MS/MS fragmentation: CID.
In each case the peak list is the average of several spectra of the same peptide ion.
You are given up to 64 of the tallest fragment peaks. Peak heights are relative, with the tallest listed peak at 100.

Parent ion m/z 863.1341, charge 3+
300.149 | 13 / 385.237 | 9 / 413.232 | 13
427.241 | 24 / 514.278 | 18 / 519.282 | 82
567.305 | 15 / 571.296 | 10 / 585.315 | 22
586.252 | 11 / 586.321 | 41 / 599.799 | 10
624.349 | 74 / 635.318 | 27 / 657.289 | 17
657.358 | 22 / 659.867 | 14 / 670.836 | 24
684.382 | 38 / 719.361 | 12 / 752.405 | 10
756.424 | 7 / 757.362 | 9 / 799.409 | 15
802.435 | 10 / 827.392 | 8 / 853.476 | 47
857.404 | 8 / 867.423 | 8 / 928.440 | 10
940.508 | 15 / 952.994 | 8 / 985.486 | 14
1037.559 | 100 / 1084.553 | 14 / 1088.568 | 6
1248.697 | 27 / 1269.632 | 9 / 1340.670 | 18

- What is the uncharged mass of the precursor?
  2586.380 Da, where the mass equals 3 times (m/z − 1.00728).

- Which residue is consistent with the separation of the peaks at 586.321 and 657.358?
  The spacing of 71.037 matches alanine (A), whose residue mass is 71.037.

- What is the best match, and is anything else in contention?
  ALDITAVDWVNAAPLPSPVAPGSAVR
Confidence in the match: 0.99

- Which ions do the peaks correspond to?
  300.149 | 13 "b3" / 385.237 | 9 "a4" / 413.232 | 13 "b4"
427.241 | 24 "y9^2" / 514.278 | 18 "b5" / 519.282 | 82 "y11^2"
567.305 | 15 "b6-18" / 571.296 | 10 "none" / 585.315 | 22 "b6"
586.252 | 11 "none" / 586.321 | 41 "y6" / 599.799 | 10 "none"
624.349 | 74 "y13^2" / 635.318 | 27 "none" / 657.289 | 17 "none"
657.358 | 22 "y7" / 659.867 | 14 "y14^2" / 670.836 | 24 "none"
684.382 | 38 "b7" / 719.361 | 12 "none" / 752.405 | 10 "y16^2"
756.424 | 7 "y8" / 757.362 | 9 "none" / 799.409 | 15 "b8"
802.435 | 10 "none" / 827.392 | 8 "none" / 853.476 | 47 "y9"
857.404 | 8 "none" / 867.423 | 8 "none" / 928.440 | 10 "none"
940.508 | 15 "y10" / 952.994 | 8 "none" / 985.486 | 14 "b9"
1037.559 | 100 "y11" / 1084.553 | 14 "b10" / 1088.568 | 6 "none"
1248.697 | 27 "none" / 1269.632 | 9 "b12" / 1340.670 | 18 "b13"

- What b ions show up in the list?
  b3, b4, b5, b6, b7, b8, b9, b10, b12 and b13.

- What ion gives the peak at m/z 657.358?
  It is y7 at m/z 657.358: the last 7 residues (APGSAVR), charge 1+.

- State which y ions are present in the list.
  y6, y7, y8, y9, y10, y11, y13, y14 and y16.

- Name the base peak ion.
  The peak at m/z 1037.559 is the ion y11, which here means the last 11 residues (PSPVAPGSAVR), charge 1+.